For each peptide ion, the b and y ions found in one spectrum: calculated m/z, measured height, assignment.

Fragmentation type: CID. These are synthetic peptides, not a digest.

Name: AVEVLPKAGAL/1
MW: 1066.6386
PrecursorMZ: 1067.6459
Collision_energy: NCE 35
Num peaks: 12
399.2238 8 b4
459.2926 3 y5
512.3079 11 b5
556.3453 100 y6
609.3607 2 b6
669.4294 18 y7
737.4556 3 b7
768.4978 13 y8
808.4927 53 b8
865.5142 15 b9
897.5404 7 y9
936.5513 28 b10

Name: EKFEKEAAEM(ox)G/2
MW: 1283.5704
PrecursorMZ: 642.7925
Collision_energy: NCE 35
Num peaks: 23
223.0747 20 y2
258.1448 9 b2
352.1173 14 y3
405.2133 17 b3
423.1544 17 y4
431.7189 2 b7(2+)
440.6895 2 y8(2+)
467.2375 2 b8(2+)
494.1915 13 y5
514.2237 5 y9(2+)
531.7587 14 b9(2+)
534.2559 22 b4
578.2712 45 y10(2+)
605.2764 40 b10(2+)
623.2341 15 y6
662.3508 8 b5
751.3291 31 y7
791.3934 9 b6
862.4305 26 b7
880.3717 36 y8
933.4677 29 b8
1027.4401 100 y9
1062.5103 20 b9

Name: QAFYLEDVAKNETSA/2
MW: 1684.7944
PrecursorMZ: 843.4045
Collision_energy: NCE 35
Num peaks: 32
278.1347 3 y3
347.1714 5 b3
407.1772 2 y4
410.2140 2 y8(2+)
510.2347 8 b4
521.2202 7 y5
583.2980 4 b10(2+)
588.7908 3 y11(2+)
623.3188 12 b5
640.3195 5 b11(2+)
649.3151 35 y6
670.3224 4 y12(2+)
704.8408 16 b12(2+)
720.3522 41 y7
743.8566 10 y13(2+)
752.3614 14 b6
755.3646 100 b13(2+)
779.3752 9 y14(2+)
798.8807 36 b14(2+)
819.4207 14 y8
867.3883 9 b7
934.4476 21 y9
966.4567 24 b8
1037.4939 29 b9
1063.4902 22 y10
1165.5887 13 b10
1176.5742 14 y11
1279.6317 3 b11
1339.6376 8 y12
1408.6743 16 b12
1486.7061 4 y13
1509.7220 2 b13

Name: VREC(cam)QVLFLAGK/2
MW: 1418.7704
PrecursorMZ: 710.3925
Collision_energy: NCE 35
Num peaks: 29
204.1343 9 y2
256.1768 3 b2
275.1714 29 y3
374.2418 3 y7(2+)
385.2194 3 b3
386.6922 20 b6(2+)
388.2554 33 y4
438.2711 1 y8(2+)
443.2342 5 b7(2+)
516.7684 23 b8(2+)
518.2864 2 y9(2+)
535.3239 36 y5
545.2501 5 b4
573.3104 14 b9(2+)
608.8290 7 b10(2+)
637.3397 5 b11(2+)
648.4079 29 y6
660.8583 6 y11(2+)
673.3086 12 b5
747.4763 10 y7
772.3770 30 b6
875.5349 3 y8
885.4611 70 b7
1032.5295 100 b8
1035.5656 8 y9
1145.6135 75 b9
1164.6082 14 y10
1216.6506 100 b10
1273.6721 42 b11